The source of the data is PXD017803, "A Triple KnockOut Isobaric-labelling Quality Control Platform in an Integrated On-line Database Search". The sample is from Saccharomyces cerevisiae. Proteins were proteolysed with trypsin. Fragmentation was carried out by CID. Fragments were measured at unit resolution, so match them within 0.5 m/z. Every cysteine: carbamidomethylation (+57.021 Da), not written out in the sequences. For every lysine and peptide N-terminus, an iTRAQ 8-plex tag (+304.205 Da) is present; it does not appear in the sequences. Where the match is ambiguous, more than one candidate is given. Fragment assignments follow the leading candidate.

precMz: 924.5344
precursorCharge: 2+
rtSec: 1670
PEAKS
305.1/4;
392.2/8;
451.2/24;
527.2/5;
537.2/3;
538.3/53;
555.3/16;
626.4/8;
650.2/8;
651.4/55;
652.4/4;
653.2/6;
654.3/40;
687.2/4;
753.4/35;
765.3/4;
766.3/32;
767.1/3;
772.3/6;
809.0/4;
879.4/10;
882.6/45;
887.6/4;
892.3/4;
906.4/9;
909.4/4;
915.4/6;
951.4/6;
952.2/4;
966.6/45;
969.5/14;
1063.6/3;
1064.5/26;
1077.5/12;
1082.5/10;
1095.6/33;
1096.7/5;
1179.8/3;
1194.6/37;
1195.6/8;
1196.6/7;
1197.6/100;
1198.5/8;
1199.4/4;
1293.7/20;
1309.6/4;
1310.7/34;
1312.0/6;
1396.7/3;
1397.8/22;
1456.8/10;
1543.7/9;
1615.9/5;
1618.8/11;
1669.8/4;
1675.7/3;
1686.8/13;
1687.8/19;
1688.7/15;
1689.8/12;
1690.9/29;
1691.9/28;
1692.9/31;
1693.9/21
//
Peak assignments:
| m/z | ion |
|---|---|
| 451.2 | y1 +K |
| 538.3 | y2 +S |
| 651.4 | y3 +I |
| 766.3 | y4 +D |
| 879.4 | y5 +L |
| 966.6 | y6 +S |
| 1095.6 | y7 +E |
| 1194.6 | y8 +V |
| 1293.7 | y9 +V |
| 1456.8 | y10 +Y |
| 392.2 | b1 +S |
| 555.3 | b2 +Y |
| 654.3 | b3 +V |
| 753.4 | b4 +V |
| 882.6 | b5 +E |
| 969.5 | b6 +S |
| 1082.5 | b7 +L |
| 1197.6 | b8 +D |
| 1310.7 | b9 +I |
| 1397.8 | b10 +S |
| 1077.5 | y7-H2O |
| 537.2 | b2-H2O |
| 951.4 | b6-H2O |
| 1064.5 | b7-H2O |
| 527.2 | a2 |
| 626.4 | a3 |
| 915.4 | precursor-H2O++ |
| 652.4 | y3 M+1 |
| 767.1 | y4 M+1 |
| 952.2 | b6-H2O M+1 |
| 1096.7 | y7 M+1 |
| 1195.6 | y8 M+1 |
| 1198.5 | b8 M+1 |
Top candidate: SYVVESLDISK (almost certain, 99%)
Elemental formula: C69[13C]14H138N18[15N]2O26
Mass error: +2.2 ppm
Explained intensity: 72%
Backbone bonds with an ion: 10 of 10
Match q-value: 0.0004
Measured neutral mass: 1847.054 Da
Order not shown by the fragments: none